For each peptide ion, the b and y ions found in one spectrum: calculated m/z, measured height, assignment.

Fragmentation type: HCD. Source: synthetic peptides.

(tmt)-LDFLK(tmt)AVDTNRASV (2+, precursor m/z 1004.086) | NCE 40
647.347 ... 100 y6
458.281 ... 85 b2
605.350 ... 26 b3
343.254 ... 23 b1
680.916 ... 22 b8(2+)
718.434 ... 20 b4
775.449 ... 16 y12(2+)
932.480 ... 14 y9
1360.824 ... 14 b8
1075.692 ... 13 b5
762.374 ... 11 y7
1549.890 ... 9 y12
546.299 ... 7 y5
1289.737 ... 7 y10
432.257 ... 6 y4
623.402 ... 6 b7(2+)
861.442 ... 6 y8
1146.729 ... 6 b6
1245.797 ... 5 b7
866.512 ... 4 b11(2+)
731.440 ... 3 b9(2+)
832.962 ... 3 y13(2+)
1402.822 ... 3 y11
1664.917 ... 3 y13
645.372 ... 2 y10(2+)

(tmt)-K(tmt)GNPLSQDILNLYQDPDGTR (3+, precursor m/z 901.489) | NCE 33
649.877 ... 100 b8(2+)
545.268 ... 65 y5
706.419 ... 34 b9(2+)
333.188 ... 29 y3
819.983 ... 26 b11(2+)
484.818 ... 20 b5(2+)
762.961 ... 19 b10(2+)
379.750 ... 14 b3(2+)
951.417 ... 14 y8
528.334 ... 12 b6(2+)
876.525 ... 12 b12(2+)
1178.544 ... 11 y10
592.364 ... 8 b7(2+)
758.492 ... 8 b3
428.276 ... 7 b4(2+)
788.353 ... 7 y7
1291.628 ... 7 y11
1064.501 ... 6 y9
1079.599 ... 6 b15(2+)
660.295 ... 5 y6
175.119 ... 4 y1
1298.747 ... 4 b8
968.629 ... 3 b5
1404.712 ... 3 y12
587.428 ... 2 b1
958.056 ... 2 b13(2+)
1055.661 ... 2 b6
1519.739 ... 2 y13
1022.086 ... 1 b14(2+)
1411.831 ... 1 b9
1734.829 ... 1 y15

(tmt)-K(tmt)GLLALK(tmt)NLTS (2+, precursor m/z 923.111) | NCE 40
763.523 ... 100 b8(2+)
870.618 ... 71 b4
941.655 ... 68 b5
587.428 ... 56 b1
757.534 ... 55 b3
706.502 ... 46 b7(2+)
1054.739 ... 32 b6
644.450 ... 27 b2
820.065 ... 26 b9(2+)
791.482 ... 23 y5
975.604 ... 16 y7
1258.793 ... 16 y10
904.567 ... 13 y6
1201.772 ... 6 y9
1088.688 ... 5 y8

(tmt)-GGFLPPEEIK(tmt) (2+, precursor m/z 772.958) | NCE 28
604.366 ... 100 b4
941.551 ... 83 y6
491.282 ... 28 b3
376.276 ... 19 y1
471.279 ... 16 y6(2+)
489.360 ... 14 y2
844.498 ... 11 y5
618.402 ... 9 y3
1054.635 ... 7 y7
1056.556 ... 7 b8
1169.640 ... 7 b9
927.514 ... 5 b7
287.192 ... 4 b1
701.418 ... 4 b5
344.213 ... 3 b2
747.445 ... 2 y4
1201.703 ... 1 y8
1258.724 ... 1 y9

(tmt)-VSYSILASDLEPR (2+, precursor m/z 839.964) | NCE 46
272.172 ... 100 y2
175.119 ... 47 y1
666.366 ... 33 b4
329.239 ... 28 b1
416.271 ... 22 b2
514.298 ... 21 y4
779.450 ... 16 b5
579.334 ... 13 b3
892.534 ... 5 b6
401.214 ... 2 y3
629.325 ... 2 y5
900.479 ... 2 y8
1165.630 ... 2 b9
787.394 ... 1 y7
963.571 ... 1 b7
1100.595 ... 1 y10

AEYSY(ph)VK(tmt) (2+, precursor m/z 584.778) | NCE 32
805.406 ... 100 y4
484.738 ... 98 y5(2+)
475.344 ... 97 y2
376.276 ... 95 y1
403.207 ... 70 y4(2+)
718.374 ... 66 y3
201.087 ... 62 b2
968.469 ... 27 y5
364.150 ... 16 b3
451.182 ... 5 b4

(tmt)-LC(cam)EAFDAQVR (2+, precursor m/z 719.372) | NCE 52
175.119 ... 100 y1
343.254 ... 51 b1
632.328 ... 51 b3
473.283 ... 47 y4
503.285 ... 39 b2
703.365 ... 22 b4
274.187 ... 18 y2
368.193 ... 10 y6(2+)
965.460 ... 10 b6
402.246 ... 4 y3
850.433 ... 4 b5
588.310 ... 3 y5
806.416 ... 2 y7

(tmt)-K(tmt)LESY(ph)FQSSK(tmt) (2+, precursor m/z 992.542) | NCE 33
587.428 ... 100 b1
376.276 ... 70 y1
829.555 ... 47 b3
550.340 ... 46 y3
700.512 ... 44 b2
463.308 ... 43 y2
1155.528 ... 34 y7
1397.655 ... 30 y9
678.398 ... 19 y4
825.467 ... 13 y5
916.587 ... 10 b4
1306.685 ... 10 b6
1434.743 ... 10 b7
1068.496 ... 8 y6
1284.571 ... 8 y8
717.875 ... 7 b7(2+)
1159.616 ... 7 b5

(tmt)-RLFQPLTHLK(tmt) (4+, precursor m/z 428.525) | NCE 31
376.276 ... 100 y1
489.360 ... 93 y2
543.337 ... 93 b7(2+)
492.813 ... 53 b6(2+)
387.745 ... 41 b4(2+)
313.713 ... 24 y3(2+)
436.271 ... 19 b5(2+)
611.867 ... 19 b8(2+)
408.247 ... 14 b8(3+)
469.305 ... 10 y6(2+)
626.419 ... 9 y3
774.482 ... 7 b4
1085.667 ... 7 b7
364.237 ... 6 y4(2+)
727.466 ... 4 y4
984.619 ... 4 b6
193.639 ... 3 b1(2+)
245.184 ... 2 y2(2+)
445.941 ... 2 b9(3+)
646.424 ... 2 b3
323.716 ... 1 b3(2+)

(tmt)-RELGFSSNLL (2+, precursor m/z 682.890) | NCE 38
560.801 ... 100 b8(2+)
503.780 ... 22 b7(2+)
1120.595 ... 17 b8
617.343 ... 11 b9(2+)
245.186 ... 10 y2
460.264 ... 10 b6(2+)
446.261 ... 7 y4
386.271 ... 5 b1
416.748 ... 5 b5(2+)
132.102 ... 4 y1
1006.552 ... 4 b7
515.314 ... 3 b2
628.398 ... 2 b3
685.419 ... 2 b4
832.488 ... 2 b5
919.520 ... 2 b6

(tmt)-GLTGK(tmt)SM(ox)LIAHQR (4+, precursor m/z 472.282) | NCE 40
175.119 ... 100 y1
511.274 ... 96 y4
501.821 ... 87 b6(2+)
458.305 ... 84 b5(2+)
575.339 ... 39 b7(2+)
440.236 ... 38 y3
400.276 ... 37 b2
624.358 ... 34 y5
303.178 ... 26 y2
220.622 ... 19 y3(2+)
287.192 ... 16 b1
501.323 ... 15 b3
558.345 ... 14 b4
737.442 ... 12 y6
631.881 ... 11 b8(2+)
256.140 ... 7 y4(2+)

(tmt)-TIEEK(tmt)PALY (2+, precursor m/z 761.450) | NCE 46
573.345 ... 100 b3
331.218 ... 97 b1
702.387 ... 80 b4
444.302 ... 52 b2
530.326 ... 19 b5(2+)
295.165 ... 12 y2
820.513 ... 10 y5
463.255 ... 9 y4
578.853 ... 8 b6(2+)
614.371 ... 7 b7(2+)
182.081 ... 5 y1